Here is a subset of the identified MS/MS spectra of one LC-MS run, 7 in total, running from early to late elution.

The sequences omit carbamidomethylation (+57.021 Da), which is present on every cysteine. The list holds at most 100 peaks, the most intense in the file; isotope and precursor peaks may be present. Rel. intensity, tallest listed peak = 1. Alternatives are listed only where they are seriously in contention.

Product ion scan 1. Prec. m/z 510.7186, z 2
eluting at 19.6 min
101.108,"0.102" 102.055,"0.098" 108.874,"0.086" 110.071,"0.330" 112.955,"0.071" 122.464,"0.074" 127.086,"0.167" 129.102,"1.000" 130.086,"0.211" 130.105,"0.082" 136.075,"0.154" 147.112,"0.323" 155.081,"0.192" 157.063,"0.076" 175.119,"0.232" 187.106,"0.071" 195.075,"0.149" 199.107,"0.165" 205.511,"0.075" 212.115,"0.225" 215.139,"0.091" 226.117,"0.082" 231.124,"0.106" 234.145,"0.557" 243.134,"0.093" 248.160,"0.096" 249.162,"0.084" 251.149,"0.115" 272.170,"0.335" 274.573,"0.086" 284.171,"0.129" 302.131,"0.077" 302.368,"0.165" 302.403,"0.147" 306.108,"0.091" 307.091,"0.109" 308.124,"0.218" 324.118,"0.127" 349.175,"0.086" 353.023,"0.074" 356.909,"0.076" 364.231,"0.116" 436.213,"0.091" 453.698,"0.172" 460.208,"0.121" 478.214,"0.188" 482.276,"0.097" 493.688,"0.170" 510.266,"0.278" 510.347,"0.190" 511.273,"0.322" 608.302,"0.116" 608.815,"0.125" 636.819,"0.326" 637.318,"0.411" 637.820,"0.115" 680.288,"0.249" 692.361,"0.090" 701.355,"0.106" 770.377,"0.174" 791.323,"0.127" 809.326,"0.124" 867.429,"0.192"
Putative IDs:
  NPEAMEDSK 99%
Explained peaks: 101.108 [immonium K] | 102.055 [immonium E] | 129.102 [y1-H2O] | 130.086 [y1-NH3] | 130.105 [y1-H2O 13C] | 147.112 [y1] | 195.075 [b2-NH3] | 234.145 [y2] | 324.118 [b3-NH3] | 349.175 [y3] | 453.698 [y8++] | 460.208 [y4-H2O] | 478.214 [y4] | 680.288 [y6] | 791.323 [y7-H2O] | 809.326 [y7]

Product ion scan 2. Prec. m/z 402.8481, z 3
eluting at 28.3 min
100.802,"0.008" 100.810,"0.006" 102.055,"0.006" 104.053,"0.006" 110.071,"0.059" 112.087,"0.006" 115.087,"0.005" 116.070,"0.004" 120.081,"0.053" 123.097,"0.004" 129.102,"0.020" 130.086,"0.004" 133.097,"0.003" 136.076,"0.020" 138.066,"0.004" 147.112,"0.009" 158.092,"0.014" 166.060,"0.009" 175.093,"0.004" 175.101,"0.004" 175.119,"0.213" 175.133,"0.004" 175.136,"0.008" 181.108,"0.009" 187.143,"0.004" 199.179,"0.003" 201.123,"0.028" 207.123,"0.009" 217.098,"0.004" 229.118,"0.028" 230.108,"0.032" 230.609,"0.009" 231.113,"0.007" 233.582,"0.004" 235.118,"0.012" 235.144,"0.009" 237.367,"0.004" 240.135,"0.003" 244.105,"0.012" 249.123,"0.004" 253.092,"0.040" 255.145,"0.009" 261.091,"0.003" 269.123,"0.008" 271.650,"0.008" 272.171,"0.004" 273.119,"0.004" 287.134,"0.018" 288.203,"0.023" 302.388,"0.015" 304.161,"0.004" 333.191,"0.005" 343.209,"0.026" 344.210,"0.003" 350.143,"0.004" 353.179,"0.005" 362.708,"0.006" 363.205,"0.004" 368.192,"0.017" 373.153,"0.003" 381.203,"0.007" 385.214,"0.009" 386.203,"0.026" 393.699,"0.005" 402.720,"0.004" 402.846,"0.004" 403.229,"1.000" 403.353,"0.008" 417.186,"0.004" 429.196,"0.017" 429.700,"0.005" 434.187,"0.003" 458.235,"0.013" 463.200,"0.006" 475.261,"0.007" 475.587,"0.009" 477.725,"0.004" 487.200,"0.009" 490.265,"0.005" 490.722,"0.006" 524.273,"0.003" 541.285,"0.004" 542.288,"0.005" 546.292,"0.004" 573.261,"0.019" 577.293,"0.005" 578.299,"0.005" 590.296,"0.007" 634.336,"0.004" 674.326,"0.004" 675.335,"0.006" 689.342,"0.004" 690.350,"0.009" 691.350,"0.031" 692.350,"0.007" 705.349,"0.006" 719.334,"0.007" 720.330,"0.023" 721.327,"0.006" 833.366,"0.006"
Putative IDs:
  HDPHFDDAPR 99%
Explained peaks: 110.071 [immonium H] | 112.087 [immonium R-NH3] | 120.081 [immonium F] | 158.092 [y1-NH3] | 175.119 [y1] | 207.123 [int PH-CO] | 235.118 [int PH] | 244.105 [b4++] | 253.092 [b2] | 255.145 [y2-NH3] | 272.171 [y2] | 287.134 [y5++] | 343.209 [y3] | 344.210 [y3 13C] | 350.143 [b3] | 402.846 [parent+++] | 429.196 [y7++] | 429.700 [y7++ 13C] | 458.235 [y4] | 477.725 [y8++] | 487.200 [b4] | 573.261 [y5] | 720.330 [y6] | 721.327 [y6 13C]

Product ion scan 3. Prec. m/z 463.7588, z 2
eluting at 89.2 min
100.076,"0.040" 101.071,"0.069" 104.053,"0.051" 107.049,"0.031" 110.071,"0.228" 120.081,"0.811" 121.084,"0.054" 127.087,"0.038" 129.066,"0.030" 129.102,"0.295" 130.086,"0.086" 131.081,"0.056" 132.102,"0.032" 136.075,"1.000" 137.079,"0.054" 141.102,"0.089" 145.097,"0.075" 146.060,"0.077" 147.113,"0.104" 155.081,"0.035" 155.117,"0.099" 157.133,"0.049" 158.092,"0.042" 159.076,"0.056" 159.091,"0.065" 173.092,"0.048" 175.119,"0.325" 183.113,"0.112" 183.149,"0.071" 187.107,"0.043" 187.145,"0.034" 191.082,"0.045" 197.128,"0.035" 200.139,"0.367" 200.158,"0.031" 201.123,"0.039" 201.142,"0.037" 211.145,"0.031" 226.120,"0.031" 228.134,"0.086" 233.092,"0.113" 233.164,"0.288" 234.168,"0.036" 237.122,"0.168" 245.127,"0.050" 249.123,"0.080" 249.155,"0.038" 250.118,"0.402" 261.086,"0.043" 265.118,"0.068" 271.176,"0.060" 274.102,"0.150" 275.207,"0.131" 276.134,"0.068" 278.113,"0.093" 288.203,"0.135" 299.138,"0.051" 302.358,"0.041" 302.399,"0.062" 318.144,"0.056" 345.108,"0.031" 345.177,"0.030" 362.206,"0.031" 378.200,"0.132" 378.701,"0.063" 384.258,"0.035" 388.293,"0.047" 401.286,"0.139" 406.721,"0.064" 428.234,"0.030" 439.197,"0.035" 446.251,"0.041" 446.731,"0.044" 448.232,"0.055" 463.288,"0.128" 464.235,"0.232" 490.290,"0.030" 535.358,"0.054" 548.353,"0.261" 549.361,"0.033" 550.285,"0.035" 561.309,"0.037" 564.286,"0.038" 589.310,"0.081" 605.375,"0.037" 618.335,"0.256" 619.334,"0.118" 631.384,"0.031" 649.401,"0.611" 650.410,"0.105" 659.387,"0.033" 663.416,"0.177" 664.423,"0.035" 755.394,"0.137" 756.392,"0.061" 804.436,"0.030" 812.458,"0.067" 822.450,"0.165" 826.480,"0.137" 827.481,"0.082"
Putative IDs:
  NYTFLLR 99%
Explained peaks: 120.081 [immonium F] | 121.084 [immonium F 13C] | 136.075 [immonium Y] | 137.079 [immonium Y 13C] | 158.092 [y1-NH3] | 175.119 [y1] | 237.122 [int YT-CO] | 249.123 [int TF] | 250.118 [a2] | 261.086 [b2-NH3] | 265.118 [int YT] | 271.176 [y2-NH3] | 278.113 [b2] | 288.203 [y2] | 362.206 [int TFL] | 384.258 [y3-NH3] | 401.286 [y3] | 548.353 [y4] | 549.361 [y4 13C] | 631.384 [y5-H2O] | 649.401 [y5] | 650.410 [y5 13C] | 812.458 [y6]
Likely also present: NIATYYGAFIKK (3+), giving 147.113 [y1] | 228.134 [b2] | 275.207 [y2] | 388.293 [y3] | 535.358 [y4] | 663.416 [y6] | 826.480 [y7]

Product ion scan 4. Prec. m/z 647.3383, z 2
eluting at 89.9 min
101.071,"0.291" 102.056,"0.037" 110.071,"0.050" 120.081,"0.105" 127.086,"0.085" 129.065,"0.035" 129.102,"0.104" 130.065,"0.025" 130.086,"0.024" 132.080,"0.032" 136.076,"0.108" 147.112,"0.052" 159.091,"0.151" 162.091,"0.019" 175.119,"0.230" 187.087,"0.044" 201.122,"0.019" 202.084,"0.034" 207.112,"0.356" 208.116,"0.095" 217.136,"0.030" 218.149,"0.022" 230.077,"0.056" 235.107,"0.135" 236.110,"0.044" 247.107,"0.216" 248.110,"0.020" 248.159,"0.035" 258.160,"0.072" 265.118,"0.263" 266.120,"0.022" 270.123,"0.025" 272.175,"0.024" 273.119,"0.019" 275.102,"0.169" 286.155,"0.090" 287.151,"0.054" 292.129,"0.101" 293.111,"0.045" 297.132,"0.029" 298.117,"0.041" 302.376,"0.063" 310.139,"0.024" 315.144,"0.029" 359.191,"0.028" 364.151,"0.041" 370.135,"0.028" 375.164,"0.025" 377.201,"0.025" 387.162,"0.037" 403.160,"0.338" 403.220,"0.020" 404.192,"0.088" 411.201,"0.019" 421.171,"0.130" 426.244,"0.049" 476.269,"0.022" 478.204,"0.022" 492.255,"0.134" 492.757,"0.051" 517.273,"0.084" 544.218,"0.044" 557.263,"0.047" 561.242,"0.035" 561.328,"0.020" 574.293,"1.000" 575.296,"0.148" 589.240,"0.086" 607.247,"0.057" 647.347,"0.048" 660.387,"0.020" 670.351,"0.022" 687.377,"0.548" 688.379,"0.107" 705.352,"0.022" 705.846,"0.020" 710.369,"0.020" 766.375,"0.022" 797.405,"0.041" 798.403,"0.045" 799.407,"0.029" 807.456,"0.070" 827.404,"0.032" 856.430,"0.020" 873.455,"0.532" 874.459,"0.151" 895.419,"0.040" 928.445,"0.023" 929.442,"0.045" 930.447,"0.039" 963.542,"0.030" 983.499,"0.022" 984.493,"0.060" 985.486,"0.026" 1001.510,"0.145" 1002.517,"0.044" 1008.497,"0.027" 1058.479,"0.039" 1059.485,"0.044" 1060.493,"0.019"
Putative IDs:
  QYEEDILKQK 85%
  something else 15%
Explained peaks: 101.071 [a1] | 102.056 [immonium E] | 129.102 [y1-H2O] | 130.086 [y1-NH3] | 136.076 [immonium Y] | 147.112 [y1] | 275.102 [b2-NH3] | 292.129 [b2] | 403.160 [b3-H2O] | 421.171 [b3] | 574.293 [b9++] | 647.347 [parent++] | 1001.510 [b8-H2O] | 1002.517 [b8-H2O 13C]
Likely also present: SFEMSSFVETK (2+), giving 235.107 [b2] | 248.159 [y2] | 364.151 [b3] | 377.201 [y3] | 476.269 [y4] | 710.369 [y6] | 797.405 [y7] | 928.445 [y8]

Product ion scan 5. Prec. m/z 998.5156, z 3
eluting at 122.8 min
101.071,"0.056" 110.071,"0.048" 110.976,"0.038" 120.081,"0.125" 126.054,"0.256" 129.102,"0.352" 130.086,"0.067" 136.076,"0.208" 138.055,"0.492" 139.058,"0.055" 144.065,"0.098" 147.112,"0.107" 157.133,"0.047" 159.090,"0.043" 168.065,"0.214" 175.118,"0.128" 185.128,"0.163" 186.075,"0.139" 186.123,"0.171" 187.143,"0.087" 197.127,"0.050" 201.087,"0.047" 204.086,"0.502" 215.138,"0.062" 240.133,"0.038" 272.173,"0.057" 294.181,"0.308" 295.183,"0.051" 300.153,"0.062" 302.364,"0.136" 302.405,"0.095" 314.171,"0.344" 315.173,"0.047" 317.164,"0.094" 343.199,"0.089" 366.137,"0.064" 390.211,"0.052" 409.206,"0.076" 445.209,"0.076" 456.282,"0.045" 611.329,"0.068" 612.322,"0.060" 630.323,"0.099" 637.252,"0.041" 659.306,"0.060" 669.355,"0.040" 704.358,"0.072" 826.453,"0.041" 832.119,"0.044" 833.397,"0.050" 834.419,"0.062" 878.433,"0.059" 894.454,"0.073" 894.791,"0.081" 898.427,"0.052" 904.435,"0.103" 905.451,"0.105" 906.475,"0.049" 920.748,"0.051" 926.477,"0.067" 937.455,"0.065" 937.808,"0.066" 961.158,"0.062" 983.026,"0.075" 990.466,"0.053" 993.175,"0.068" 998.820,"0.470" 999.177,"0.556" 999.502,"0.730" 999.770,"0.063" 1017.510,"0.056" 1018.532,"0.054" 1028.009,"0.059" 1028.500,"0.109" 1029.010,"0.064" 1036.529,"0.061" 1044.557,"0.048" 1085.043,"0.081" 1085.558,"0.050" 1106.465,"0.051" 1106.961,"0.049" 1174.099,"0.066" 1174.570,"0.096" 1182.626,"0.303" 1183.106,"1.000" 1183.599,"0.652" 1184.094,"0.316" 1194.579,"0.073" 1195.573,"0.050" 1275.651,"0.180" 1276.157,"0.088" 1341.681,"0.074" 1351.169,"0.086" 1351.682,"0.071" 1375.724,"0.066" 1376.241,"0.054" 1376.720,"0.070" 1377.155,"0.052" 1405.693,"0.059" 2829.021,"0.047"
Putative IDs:
  IAEMGKPVLGENNRLEVIIEESYDFK 90%
Explained peaks: 120.081 [immonium F] | 129.102 [y1-H2O] | 130.086 [y1-NH3] | 136.076 [immonium Y] | 147.112 [y1] | 157.133 [a2] | 185.128 [b2] | 294.181 [y2] | 295.183 [y2 13C] | 300.153 [int LGE] | 314.171 [b3] | 315.173 [b3 13C] | 317.164 [int MGK] | 409.206 [y3] | 445.209 [b4] | 611.329 [b12-H2O++] | 612.322 [b6-H2O] | 630.323 [b6] | 659.306 [y5] | 826.453 [b8] | 926.477 [y15-NH3++] | 990.466 [y16-H2O++] | 1028.009 [y17++] | 1028.500 [y17++ 13C] | 1029.010 [y17++ 13C2] | 1174.099 [y20-NH3++] | 1182.626 [y20++] | 1341.681 [b24-H2O++]

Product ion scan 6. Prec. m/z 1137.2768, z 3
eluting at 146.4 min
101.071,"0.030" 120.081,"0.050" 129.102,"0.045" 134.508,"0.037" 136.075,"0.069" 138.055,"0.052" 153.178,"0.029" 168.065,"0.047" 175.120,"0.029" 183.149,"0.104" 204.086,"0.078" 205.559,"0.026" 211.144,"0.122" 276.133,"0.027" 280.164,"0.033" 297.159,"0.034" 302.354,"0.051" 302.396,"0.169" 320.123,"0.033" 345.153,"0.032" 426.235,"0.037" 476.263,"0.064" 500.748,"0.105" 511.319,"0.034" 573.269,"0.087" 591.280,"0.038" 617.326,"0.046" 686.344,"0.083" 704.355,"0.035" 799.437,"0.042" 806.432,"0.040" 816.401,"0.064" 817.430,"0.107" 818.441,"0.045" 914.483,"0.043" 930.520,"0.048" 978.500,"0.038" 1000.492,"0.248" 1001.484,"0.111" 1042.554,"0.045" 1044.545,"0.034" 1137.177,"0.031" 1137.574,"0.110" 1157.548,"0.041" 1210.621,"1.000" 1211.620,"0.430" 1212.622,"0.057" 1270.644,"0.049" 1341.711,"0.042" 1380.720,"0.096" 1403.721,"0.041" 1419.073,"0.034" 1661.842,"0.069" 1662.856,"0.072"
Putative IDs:
  SIFGDALLIDPLDKYPLSAGIPLPSPQDLMGR 90%
Explained peaks: 101.071 [immonium Q] | 120.081 [immonium F] | 136.075 [immonium Y] | 175.120 [y1] | 183.149 [int PL-CO] | 211.144 [int PL] | 320.123 [int FGD] | 426.235 [int PLSAG] | 476.263 [y4] | 500.748 [y9++] | 573.269 [b6-H2O] | 591.280 [b6] | 617.326 [int PLDKY] | 686.344 [b7-H2O] | 704.355 [b7] | 799.437 [b8-H2O] | 816.401 [y7] | 817.430 [b8] | 818.441 [b8 13C] | 930.520 [b9] | 1000.492 [y9] | 1001.484 [y9 13C] | 1210.621 [y11] | 1211.620 [y11 13C] | 1212.622 [y11 13C2] | 1380.720 [y13] | 1661.842 [b15] | 1662.856 [b15 13C]

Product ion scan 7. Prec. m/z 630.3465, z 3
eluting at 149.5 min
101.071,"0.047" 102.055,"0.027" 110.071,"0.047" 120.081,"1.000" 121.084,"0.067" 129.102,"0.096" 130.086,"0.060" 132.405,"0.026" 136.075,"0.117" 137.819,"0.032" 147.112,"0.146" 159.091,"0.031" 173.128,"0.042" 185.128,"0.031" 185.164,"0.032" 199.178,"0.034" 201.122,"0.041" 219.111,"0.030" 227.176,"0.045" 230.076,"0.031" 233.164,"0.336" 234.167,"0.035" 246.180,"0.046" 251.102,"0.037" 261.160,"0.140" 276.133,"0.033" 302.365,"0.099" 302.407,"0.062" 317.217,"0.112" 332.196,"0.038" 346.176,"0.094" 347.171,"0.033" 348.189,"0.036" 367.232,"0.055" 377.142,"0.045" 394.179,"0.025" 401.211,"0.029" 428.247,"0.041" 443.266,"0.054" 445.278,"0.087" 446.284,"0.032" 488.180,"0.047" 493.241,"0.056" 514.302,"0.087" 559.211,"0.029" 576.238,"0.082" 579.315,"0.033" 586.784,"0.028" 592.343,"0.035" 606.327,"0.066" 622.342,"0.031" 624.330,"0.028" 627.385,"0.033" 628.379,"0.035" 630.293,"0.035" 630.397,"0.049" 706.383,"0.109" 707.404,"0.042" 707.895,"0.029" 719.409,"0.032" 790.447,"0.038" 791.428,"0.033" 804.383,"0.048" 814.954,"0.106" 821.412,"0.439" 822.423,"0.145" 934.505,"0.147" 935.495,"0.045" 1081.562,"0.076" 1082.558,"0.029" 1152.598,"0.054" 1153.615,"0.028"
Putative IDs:
  FLYSILAFIDNFQAVK 99%
Explained peaks: 101.071 [immonium Q] | 120.081 [immonium F] | 121.084 [immonium F 13C] | 129.102 [y1-H2O] | 130.086 [y1-NH3] | 136.075 [immonium Y] | 147.112 [y1] | 173.128 [int SI-CO] | 185.128 [int LA] | 199.178 [int IL-CO] | 201.122 [int SI] | 219.111 [int AF] | 227.176 [int IL] | 230.076 [int DN] | 233.164 [a2] | 234.167 [a2 13C] | 246.180 [y2] | 251.102 [int YS] | 261.160 [b2] | 276.133 [int FQ] | 317.217 [y3] | 332.196 [int LAF] | 347.171 [int FQA] | 377.142 [int DNF] | 428.247 [y4-NH3] | 445.278 [y4] | 446.284 [y4 13C] | 493.241 [b4-H2O] | 592.343 [y5] | 606.327 [b5-H2O] | 624.330 [b5] | 706.383 [y6] | 719.409 [b6-H2O] | 790.447 [b7-H2O] | 804.383 [y7-NH3] | 821.412 [y7] | 822.423 [y7 13C] | 934.505 [y8] | 935.495 [y8 13C] | 1081.562 [y9] | 1082.558 [y9 13C] | 1152.598 [y10] | 1153.615 [y10 13C]

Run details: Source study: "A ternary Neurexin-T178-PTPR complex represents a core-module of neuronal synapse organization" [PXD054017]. Species in the dataset: Mus musculus and Rattus norvegicus. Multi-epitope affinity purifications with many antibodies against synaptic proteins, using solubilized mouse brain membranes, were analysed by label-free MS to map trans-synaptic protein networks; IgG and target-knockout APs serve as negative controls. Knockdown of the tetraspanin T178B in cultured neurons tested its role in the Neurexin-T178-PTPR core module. The sample: material: brain membrane fraction; treatment: none (input membranes); method: Q Exactive HF-X, HCD top25. Digest: trypsin. Precursor fragmentation: HCD.